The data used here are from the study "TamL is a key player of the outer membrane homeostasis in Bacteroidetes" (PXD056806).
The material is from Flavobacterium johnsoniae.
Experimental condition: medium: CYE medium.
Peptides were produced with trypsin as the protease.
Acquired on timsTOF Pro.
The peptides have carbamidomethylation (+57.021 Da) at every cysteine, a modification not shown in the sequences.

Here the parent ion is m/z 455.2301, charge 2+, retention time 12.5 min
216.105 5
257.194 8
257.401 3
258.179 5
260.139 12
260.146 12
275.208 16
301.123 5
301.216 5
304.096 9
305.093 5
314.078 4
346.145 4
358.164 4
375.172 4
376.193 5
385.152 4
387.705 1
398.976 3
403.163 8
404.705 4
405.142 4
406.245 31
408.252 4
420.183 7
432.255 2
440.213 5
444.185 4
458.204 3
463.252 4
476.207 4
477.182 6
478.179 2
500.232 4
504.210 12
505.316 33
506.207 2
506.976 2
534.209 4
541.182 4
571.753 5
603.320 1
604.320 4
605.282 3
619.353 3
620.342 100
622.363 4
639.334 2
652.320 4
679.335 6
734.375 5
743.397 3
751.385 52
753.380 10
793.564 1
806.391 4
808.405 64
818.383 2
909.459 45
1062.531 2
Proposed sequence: TGMDVMKK
Assignment confidence: 99%
Molecular formula: C37H68N10O12S2 | Calculated monoisotopic mass: 908.4460 Da | Error: -0.3 ppm | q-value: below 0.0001 | Stretches of unproven order: none
Explained peaks:
258.179  y2-NH3
275.208  y2
304.096  int GMD
346.145  int MDV
376.193  y6++
403.163  int GMDV
404.705  y7++
405.142  b4
406.245  y3
477.182  int MDVM
504.210  b5
505.316  y4
603.320  y5-NH3
620.342  y5
751.385  y6
808.405  y7